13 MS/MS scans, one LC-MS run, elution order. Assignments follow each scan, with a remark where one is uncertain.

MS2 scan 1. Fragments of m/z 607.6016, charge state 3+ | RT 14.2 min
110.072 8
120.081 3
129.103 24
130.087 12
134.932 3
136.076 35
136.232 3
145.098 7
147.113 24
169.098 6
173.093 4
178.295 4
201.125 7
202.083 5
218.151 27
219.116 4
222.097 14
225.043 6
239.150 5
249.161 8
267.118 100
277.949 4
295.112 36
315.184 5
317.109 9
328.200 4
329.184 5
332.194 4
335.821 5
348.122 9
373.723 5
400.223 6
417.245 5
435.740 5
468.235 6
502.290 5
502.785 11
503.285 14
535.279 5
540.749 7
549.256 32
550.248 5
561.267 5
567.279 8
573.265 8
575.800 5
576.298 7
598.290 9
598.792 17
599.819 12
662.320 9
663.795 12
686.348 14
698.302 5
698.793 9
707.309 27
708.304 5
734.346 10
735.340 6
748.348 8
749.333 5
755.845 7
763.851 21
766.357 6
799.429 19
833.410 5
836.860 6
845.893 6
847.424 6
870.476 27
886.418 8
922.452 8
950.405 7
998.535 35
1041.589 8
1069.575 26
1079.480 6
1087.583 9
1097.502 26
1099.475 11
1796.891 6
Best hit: MYLSNN(deam)PNSHTDNNAK
Confidence: 0.50
Other candidates: MYLSN(deam)NPNSHTDNNAK 0.45
Protein match: Transcription factor AP-2-alpha (TFAP2A, P05549)
Species: Homo sapiens
Fragment matches under the best match: {"110.072": "Imm-H", "129.103": "y1-H2O", "130.087": "y1-NH3", "136.076": "Imm-Y", "147.113": "y1", "201.125": "y2-NH3", "202.083": "int SN", "218.151": "y2", "267.118": "a2", "295.112": "b2", "317.109": "int SNN(deam)", "332.194": "y3", "540.749": "y10-NH3++", "549.256": "y10++", "561.267": "y5", "662.320": "y6", "663.795": "y12++", "698.302": "y13-H2O++", "698.793": "y13-NH3++", "707.309": "y13++", "763.851": "y14++", "836.860": "y15-NH3++", "886.418": "y8", "1079.480": "y10-H2O", "1097.502": "y10"}

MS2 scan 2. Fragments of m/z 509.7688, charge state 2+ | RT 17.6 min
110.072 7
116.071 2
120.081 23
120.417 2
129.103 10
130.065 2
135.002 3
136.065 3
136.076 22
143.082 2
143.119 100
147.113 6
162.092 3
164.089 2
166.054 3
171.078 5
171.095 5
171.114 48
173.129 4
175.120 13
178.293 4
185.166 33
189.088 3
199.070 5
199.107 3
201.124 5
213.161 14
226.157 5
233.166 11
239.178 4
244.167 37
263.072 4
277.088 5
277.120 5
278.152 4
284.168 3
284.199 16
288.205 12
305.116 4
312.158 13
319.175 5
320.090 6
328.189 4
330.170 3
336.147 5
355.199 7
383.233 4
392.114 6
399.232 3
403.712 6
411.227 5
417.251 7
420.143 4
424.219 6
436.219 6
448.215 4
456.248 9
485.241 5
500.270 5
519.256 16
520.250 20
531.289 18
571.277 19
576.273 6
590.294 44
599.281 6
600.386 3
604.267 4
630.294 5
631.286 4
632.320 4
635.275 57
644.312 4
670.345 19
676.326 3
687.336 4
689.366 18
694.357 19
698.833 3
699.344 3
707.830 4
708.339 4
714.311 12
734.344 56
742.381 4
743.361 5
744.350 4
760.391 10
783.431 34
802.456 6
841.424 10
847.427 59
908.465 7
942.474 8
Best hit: AVLVDM(ox)EPK selected as M+1
Confidence: 0.99
Chemical formula: C44H76N10O15S
Monoisotopic mass: 1016.5212 Da
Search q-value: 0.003
Protein match: Tubulin delta chain (TUBD1, Q9UJT1)
Species: Homo sapiens
Fragment matches: {"129.103": "y1-H2O", "143.119": "a2", "147.113": "y1", "171.114": "b2", "226.157": "y2-H2O", "244.167": "y2", "284.199": "b3", "328.189": "int LVD", "355.199": "y3-H2O", "392.114": "int DM(ox)E", "424.219": "y7++", "456.248": "y4-CH4SO", "500.270": "p-H2O++", "520.250": "y4", "571.277": "y5-CH4SO", "635.275": "y5", "670.345": "y6-CH4SO", "734.344": "y6", "783.431": "y7-CH4SO", "847.427": "y7"}

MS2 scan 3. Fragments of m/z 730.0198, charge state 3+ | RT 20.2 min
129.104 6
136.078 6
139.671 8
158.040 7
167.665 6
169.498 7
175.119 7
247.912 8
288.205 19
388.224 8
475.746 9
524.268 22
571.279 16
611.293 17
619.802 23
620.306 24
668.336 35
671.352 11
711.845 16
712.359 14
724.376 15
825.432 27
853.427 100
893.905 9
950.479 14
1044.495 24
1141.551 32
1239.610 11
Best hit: GGRPNEIEPPPPEM(ox)PPW(ox)QK
Confidence: 0.35
Fragment matches: {"129.104": "y1-H2O", "136.078": "b3++", "475.746": "b9++", "524.268": "b10++", "571.279": "y9++", "611.293": "b6", "619.802": "y10++", "620.306": "y10++ 13C", "668.336": "y11++", "671.352": "y5", "724.376": "b7", "825.432": "a8", "853.427": "b8", "950.479": "b9", "1044.495": "y8", "1141.551": "y9"}

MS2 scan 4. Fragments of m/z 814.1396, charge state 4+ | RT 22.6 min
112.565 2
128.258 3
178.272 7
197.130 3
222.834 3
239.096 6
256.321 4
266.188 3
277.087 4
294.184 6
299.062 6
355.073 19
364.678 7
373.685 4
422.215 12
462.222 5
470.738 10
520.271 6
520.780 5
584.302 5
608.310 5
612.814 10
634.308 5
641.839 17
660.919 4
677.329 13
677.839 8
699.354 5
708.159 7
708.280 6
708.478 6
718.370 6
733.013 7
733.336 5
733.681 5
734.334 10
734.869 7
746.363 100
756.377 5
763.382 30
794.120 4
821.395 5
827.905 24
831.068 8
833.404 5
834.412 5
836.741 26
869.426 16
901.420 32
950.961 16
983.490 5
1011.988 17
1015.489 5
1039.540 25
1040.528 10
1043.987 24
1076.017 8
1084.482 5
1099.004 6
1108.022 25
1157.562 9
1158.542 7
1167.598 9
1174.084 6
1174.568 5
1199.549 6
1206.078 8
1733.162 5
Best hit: RPQYSNPPVQGEVM(ox)EGADNQGAGE(me)QGRPVR
Confidence: 0.20
Other candidates: RPQYSNPPVQGEVM(ox)EGADNQGAGEQGR(me)PVR 0.15
Fragment matches under the best match: {"197.130": "int PV", "277.087": "int M(ox)E", "294.184": "int PPV", "364.678": "b6-H2O++", "373.685": "b6++", "422.215": "b7++", "462.222": "b8-NH3++", "470.738": "b8++", "520.271": "b9++", "584.302": "b10++", "608.310": "int PPVQGE", "612.814": "b11++", "634.308": "y18+++", "641.839": "y12++", "677.329": "b12++", "699.354": "y13++", "718.370": "a6", "734.869": "y14++", "746.363": "b6", "763.382": "y15++", "827.905": "y16++", "836.741": "y24+++", "869.426": "y17-CH4SO++", "901.420": "y17++", "950.961": "y18++", "1011.988": "y20-CH4SO++", "1015.489": "y19++", "1039.540": "b9", "1043.987": "y20++", "1076.017": "y21-CH4SO++", "1099.004": "b20-NH3++", "1108.022": "y21++", "1157.562": "y22++", "1167.598": "b10", "1174.084": "y23-CH4SO++", "1206.078": "y23++"}

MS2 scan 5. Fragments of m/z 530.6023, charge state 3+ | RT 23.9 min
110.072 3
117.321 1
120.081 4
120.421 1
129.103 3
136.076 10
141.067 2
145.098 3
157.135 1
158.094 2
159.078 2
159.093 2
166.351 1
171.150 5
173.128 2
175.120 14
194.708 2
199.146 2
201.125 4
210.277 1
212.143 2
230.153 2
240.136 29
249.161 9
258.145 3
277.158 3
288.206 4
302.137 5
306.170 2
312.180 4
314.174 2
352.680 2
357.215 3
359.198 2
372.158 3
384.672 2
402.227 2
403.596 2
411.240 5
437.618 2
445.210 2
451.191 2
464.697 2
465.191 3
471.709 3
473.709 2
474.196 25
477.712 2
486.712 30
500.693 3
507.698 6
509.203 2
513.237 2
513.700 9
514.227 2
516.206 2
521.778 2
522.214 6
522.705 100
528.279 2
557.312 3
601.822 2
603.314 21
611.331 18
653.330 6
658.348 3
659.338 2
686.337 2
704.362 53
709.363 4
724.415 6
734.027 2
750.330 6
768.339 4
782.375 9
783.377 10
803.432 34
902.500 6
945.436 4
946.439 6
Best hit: M(ox)PLHEGSPLGELHR selected as M+1
Confidence: 0.70
Fragment matches: {"110.072": "Imm-H", "158.094": "y1-NH3", "175.120": "y1", "306.170": "y5++", "312.180": "y2", "384.672": "b7++", "402.227": "y7-H2O++", "411.240": "y7++", "611.331": "y5", "724.415": "y6", "750.330": "b7-H2O", "768.339": "b7"}

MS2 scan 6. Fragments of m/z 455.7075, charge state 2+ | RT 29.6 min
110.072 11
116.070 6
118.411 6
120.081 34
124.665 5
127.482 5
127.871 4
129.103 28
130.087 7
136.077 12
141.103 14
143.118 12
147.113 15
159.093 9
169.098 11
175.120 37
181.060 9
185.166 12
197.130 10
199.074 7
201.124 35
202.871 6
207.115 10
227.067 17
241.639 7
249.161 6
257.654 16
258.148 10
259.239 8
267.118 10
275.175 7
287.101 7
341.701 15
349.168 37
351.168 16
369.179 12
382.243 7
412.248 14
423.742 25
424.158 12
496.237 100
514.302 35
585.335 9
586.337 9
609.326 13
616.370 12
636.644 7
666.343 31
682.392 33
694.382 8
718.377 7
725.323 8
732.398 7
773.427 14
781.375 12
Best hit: EDGLFC(pam)R
Confidence: 0.90
Chemical formula: C38H59N11O13S
Monoisotopic mass: 909.4015 Da
Error: -1.1 ppm
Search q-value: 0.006
Protein match: Insulin gene enhancer protein ISL-1 (ISL1, P61371)
Species: Homo sapiens
Fragment matches: {"120.081": "Imm-F", "175.120": "y1", "227.067": "b2-H2O", "349.168": "y2", "496.237": "y3", "609.326": "y4", "666.343": "y5", "781.375": "y6"}

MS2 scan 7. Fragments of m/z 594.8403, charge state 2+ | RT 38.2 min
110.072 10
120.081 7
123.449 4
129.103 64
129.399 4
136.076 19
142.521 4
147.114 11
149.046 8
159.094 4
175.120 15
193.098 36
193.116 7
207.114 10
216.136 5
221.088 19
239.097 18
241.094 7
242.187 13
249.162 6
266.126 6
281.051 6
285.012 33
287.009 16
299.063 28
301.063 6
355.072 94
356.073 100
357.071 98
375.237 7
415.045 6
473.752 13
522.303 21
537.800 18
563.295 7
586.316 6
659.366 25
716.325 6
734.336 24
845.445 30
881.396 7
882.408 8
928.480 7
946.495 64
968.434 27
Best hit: IKTWHFSIR selected as M+1
Confidence: 0.99
Chemical formula: C57H86N16O12
Monoisotopic mass: 1186.6611 Da
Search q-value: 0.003
Protein match: LIM domain-binding protein 1 (LDB1, Q86U70)
Species: Homo sapiens
Fragment matches: {"110.072": "Imm-H", "120.081": "Imm-F", "159.094": "Imm-W", "175.120": "y1", "242.187": "b2", "375.237": "y3", "473.752": "y7++", "522.303": "y4", "537.800": "y8++", "659.366": "y5", "845.445": "y6", "928.480": "y7-H2O", "946.495": "y7"}

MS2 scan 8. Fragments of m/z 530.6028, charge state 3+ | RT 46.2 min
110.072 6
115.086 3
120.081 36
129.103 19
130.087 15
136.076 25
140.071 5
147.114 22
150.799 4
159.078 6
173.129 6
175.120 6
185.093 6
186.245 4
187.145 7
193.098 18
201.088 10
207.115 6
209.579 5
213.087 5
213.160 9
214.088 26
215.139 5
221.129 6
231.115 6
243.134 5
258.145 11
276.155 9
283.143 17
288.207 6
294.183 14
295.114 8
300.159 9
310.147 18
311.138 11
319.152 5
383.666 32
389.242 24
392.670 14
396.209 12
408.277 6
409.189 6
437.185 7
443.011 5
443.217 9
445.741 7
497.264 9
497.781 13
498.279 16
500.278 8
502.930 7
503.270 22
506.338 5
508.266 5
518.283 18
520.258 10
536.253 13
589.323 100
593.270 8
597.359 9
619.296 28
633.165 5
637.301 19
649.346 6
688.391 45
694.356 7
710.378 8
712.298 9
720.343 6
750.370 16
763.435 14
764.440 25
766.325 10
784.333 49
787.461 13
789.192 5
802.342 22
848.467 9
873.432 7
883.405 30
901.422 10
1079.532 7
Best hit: ETSHVTM(ox)VVAELEK selected as M+1
Confidence: 0.99
Chemical formula: C67H113N17O25S
Monoisotopic mass: 1587.7814 Da
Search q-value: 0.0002
Protein match: E3 ubiquitin-protein transferase MAEA (MAEA, Q7L5Y9)
Species: Homo sapiens
Fragment matches: {"110.072": "Imm-H", "129.103": "y1-H2O", "130.087": "y1-NH3", "147.114": "y1", "201.088": "int AE", "213.087": "b2-H2O", "215.139": "int EL-CO", "243.134": "int EL", "258.145": "y2-H2O", "276.155": "y2", "300.159": "int VAE", "319.152": "b6-H2O++", "389.242": "y3", "392.670": "b7-H2O++", "437.185": "b4-H2O", "443.217": "int AELE", "500.278": "y4-H2O", "518.283": "y4", "589.323": "y5", "637.301": "b6-H2O", "688.391": "y6", "784.333": "b7-H2O", "787.461": "y7", "802.342": "b7", "883.405": "b8-H2O", "901.422": "b8"}

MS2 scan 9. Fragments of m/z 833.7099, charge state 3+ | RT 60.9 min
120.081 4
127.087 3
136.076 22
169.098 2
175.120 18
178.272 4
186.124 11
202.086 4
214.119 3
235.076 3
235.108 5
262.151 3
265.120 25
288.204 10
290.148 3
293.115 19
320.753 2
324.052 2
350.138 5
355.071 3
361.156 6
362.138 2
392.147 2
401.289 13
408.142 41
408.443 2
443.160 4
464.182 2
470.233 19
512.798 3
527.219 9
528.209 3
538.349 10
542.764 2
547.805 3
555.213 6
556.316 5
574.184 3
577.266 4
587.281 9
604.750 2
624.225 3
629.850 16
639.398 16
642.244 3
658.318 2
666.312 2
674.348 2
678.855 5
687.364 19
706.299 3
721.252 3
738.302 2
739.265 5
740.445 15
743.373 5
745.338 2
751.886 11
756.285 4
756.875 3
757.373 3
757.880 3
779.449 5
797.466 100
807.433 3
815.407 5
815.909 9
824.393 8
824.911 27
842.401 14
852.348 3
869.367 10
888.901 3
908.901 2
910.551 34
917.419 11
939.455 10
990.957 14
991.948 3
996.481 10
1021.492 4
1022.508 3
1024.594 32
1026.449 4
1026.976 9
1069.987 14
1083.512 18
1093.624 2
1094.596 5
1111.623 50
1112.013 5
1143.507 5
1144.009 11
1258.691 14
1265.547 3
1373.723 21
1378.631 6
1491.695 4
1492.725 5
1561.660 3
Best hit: NVM(ox)SAFGLTDDQVSGPPSAPAEDR + a sodium ion in place of a proton (+21.982 Da) (site open)
Confidence: 0.90
Protein match: Protein TFG (TFG, Q92734)
Species: Homo sapiens
Fragment matches: {"120.081": "Imm-F", "175.120": "y1", "186.124": "a2", "214.119": "b2", "290.148": "y2", "361.156": "b3", "470.233": "y9++", "587.281": "y5", "658.318": "y6", "824.393": "y8-H2O", "842.401": "y8", "888.901": "y17++", "908.901": "y18-NH3++", "917.419": "y18++", "939.455": "y9", "990.957": "y19++", "996.481": "y10", "1069.987": "y21++", "1083.512": "y11", "1143.507": "y22++", "1144.009": "y22++ 13C"}

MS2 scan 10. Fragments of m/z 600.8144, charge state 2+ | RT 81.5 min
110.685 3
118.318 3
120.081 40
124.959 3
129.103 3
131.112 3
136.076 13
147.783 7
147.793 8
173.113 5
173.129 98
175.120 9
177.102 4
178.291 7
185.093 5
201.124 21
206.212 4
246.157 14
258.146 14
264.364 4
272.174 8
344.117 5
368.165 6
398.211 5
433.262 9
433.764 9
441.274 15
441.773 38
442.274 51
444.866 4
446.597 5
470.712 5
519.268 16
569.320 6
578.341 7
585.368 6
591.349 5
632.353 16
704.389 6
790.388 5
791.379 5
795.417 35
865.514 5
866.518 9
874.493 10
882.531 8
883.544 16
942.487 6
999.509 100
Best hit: TVGFYLGTWR selected as M+1
Confidence: 0.99
Chemical formula: C58H82N14O14
Monoisotopic mass: 1198.6135 Da
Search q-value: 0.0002
Protein match: tRNA (uracil-5-)-methyltransferase homolog B (TRMT2B, Q96GJ1)
Species: Homo sapiens
Fragment matches: {"120.081": "Imm-F", "136.076": "Imm-Y", "173.129": "a2", "175.120": "y1", "201.124": "b2", "258.146": "b3", "368.165": "int GFY", "398.211": "y6++", "519.268": "y4", "632.353": "y5", "795.417": "y6", "942.487": "y7", "999.509": "y8"}

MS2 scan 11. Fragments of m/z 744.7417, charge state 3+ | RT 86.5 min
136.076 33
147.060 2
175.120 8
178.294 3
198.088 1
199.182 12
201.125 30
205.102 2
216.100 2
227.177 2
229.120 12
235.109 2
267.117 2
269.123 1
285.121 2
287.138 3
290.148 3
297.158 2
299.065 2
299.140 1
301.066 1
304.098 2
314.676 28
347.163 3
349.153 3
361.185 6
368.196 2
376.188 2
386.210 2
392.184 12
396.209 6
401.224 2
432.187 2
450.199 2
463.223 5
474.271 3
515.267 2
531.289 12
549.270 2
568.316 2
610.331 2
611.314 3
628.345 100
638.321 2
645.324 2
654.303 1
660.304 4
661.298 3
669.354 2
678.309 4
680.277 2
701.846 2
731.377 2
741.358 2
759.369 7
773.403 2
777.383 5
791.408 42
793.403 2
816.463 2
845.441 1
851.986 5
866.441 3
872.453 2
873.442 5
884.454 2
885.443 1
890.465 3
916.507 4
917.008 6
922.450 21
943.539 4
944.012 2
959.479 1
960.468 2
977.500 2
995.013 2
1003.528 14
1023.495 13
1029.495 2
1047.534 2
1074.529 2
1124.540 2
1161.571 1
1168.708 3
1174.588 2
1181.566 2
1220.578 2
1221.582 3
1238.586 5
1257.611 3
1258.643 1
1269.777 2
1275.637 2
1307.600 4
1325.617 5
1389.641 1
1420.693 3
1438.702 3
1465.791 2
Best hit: LIC(pam)EATNFTPKPITVSWLK
Confidence: 0.40
Fragment matches: {"199.182": "a2", "227.177": "b2", "401.224": "b3", "669.354": "y17+++", "816.463": "y14++", "851.986": "y15++", "916.507": "y16++", "917.008": "y16++ 13C", "995.013": "y17-NH3++", "1003.528": "y17++", "1161.571": "b10", "1168.708": "y10", "1269.777": "y11"}

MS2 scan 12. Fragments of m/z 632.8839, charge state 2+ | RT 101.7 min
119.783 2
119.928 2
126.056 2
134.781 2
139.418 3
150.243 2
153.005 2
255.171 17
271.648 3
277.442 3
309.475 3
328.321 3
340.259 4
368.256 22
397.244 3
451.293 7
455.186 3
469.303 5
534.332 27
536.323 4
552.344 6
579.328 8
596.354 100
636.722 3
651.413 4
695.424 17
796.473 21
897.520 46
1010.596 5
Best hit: (fo)-ILITTVPPNLR
Confidence: 0.90
Chemical formula: C58H101N15O16
Monoisotopic mass: 1263.7551 Da
Error: -1.4 ppm
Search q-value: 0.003
Protein match: Interleukin enhancer-binding factor 2 (ILF2, Q12905)
Species: Homo sapiens
Fragment matches: {"255.171": "b2", "340.259": "a3", "368.256": "b3", "451.293": "b4-H2O", "469.303": "b4", "552.344": "b5-H2O", "579.328": "y5-NH3", "596.354": "y5", "651.413": "b6-H2O", "695.424": "y6", "796.473": "y7", "897.520": "y8", "1010.596": "y9"}

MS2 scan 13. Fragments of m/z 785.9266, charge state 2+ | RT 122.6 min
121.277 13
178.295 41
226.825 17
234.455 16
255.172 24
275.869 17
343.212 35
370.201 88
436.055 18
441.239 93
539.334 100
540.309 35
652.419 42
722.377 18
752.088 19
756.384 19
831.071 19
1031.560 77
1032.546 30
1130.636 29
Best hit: (fo)-LLDAVDTYIPVPAR
Confidence: 0.90
Chemical formula: C72H115N17O22
Monoisotopic mass: 1569.8403 Da
Error: -1.0 ppm
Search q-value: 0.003
Protein match: Elongation factor Tu, mitochondrial (TUFM, P49411)
Species: Homo sapiens
Fragment matches: {"255.172": "b2", "343.212": "y3", "370.201": "b3", "441.239": "b4", "539.334": "y5", "540.309": "b5", "652.419": "y6", "756.384": "b7", "1031.560": "y9", "1130.636": "y10"}

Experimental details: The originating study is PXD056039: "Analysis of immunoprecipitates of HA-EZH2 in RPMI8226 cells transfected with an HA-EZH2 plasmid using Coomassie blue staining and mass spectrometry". Sample origin: Homo sapiens. Sample details: strain: RPMI8226; material: myeloma cell line immunoprecipitate; genotype: transfected with HA-EZH2 plasmid; treatment: anti-HA immunoprecipitation (bait HA-EZH2); extract: anti-HA immunoprecipitate, SDS-PAGE gel band, trypsin digest. The sample was digested using trypsin. Mass spectrometer: LTQ Orbitrap. Fragmentation method: HCD.